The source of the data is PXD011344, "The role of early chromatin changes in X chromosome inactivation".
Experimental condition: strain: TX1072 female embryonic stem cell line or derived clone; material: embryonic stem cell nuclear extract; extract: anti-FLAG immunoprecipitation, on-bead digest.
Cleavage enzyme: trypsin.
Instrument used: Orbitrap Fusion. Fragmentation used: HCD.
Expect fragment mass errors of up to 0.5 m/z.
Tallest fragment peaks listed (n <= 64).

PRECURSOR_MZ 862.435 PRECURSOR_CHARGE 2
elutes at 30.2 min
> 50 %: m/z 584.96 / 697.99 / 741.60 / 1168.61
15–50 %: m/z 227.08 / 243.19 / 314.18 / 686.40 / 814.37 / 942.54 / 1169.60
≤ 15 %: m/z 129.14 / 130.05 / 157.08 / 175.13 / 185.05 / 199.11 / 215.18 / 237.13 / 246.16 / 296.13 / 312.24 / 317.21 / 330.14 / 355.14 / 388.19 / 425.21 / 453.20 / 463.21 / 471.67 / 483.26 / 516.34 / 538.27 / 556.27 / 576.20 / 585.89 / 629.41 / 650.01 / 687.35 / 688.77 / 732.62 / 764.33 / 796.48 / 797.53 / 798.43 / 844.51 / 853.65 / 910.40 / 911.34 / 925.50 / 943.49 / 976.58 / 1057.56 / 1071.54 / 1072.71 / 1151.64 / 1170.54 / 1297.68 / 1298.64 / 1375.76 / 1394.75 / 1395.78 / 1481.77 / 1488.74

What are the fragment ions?
mz,ion
175.13,y1
246.16,y2
317.21,y3
388.19,y4
516.34,y5
629.41,y6
686.40,y7
814.37,y8
942.54,y9
1071.54,y10
1168.61,y11
584.96,y11++
1297.68,y12
1394.75,y13
697.99,y13++
1481.77,y14
741.60,y14++
243.19,b2
330.14,b3
556.27,b5
910.40,b8
157.08,y1-H2O
796.48,y8-H2O
925.50,y9-NH3
1151.64,y11-NH3
688.77,y13-H2O++
732.62,y14-H2O++
312.24,b3-H2O
538.27,b5-H2O
764.33,b7-H2O
215.18,a2
853.65,parent-H2O++
687.35,y7 13C
943.49,y9 13C
1072.71,y10 13C
1169.60,y11 13C
1298.64,y12 13C
1395.78,y13 13C

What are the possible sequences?
LESPEPEQQGLQAAAR
Chance of being right: 0.99
Other possibilities: none found